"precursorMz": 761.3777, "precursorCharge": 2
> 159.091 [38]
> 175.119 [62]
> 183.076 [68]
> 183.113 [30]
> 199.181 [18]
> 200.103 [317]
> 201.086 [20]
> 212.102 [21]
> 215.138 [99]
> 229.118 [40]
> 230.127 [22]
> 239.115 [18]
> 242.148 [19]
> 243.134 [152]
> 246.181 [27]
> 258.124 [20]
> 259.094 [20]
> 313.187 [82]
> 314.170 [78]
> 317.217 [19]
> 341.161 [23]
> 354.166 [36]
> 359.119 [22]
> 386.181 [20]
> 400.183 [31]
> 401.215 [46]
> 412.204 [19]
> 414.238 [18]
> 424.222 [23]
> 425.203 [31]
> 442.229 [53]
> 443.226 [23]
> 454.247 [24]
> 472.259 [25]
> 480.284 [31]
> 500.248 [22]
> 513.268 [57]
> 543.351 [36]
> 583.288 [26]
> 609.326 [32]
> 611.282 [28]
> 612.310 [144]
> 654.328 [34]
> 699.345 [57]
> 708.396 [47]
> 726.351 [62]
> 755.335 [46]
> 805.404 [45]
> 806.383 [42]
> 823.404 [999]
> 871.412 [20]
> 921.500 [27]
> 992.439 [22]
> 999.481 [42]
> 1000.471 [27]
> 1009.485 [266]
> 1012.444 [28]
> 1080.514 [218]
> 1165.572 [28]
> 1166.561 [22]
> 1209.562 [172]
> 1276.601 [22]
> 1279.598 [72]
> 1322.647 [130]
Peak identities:
159.091  immonium W
175.119  y1
183.076  b2-NH3
200.103  b2
201.086  int. EA
212.102  int. PN
215.138  int. LE-CO
230.127  int. AW-CO
242.148  int. QL
243.134  int. LE
258.124  int. AW
313.187  b3
314.170  int. LEA
401.215  y3
412.204  y7²⁺
424.222  b4-H2O
425.203  b4-NH3
442.229  b4
500.248  int. LEAW
513.268  b5
612.310  y5
699.345  b6
726.351  y6
806.383  y7-NH3
823.404  y7
1009.485  y8
1080.514  y9
1209.562  y10
1322.647  y11
Match: AQLEAWPNPNPER [very strong, 99%]
Chemical formula: C67H100N20O21
Mass error: +2.4 ppm
Explained intensity: 76%
Cleavages seen: 9 of 12
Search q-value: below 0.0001
Protein's organism: Aquifex aeolicus
Measured neutral mass: 1520.741 Da
Residues the ladder does not order: A1-Q2, P9-N10, P11-E12

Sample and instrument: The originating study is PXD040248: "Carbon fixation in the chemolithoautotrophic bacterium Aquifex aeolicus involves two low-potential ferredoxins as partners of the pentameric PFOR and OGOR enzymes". The biological source of the sample is Aquifex aeolicus. The sample: strain: VF5; material: cells; medium: SME mineral medium with thiosulfate under H2/CO2; time: late exponential phase; extract: total protein extract (5% SDS), S-Trap digestion. The peptides come from proteins digested with trypsin. The measurements used Q Exactive as the mass spectrometer and HCD for fragmentation.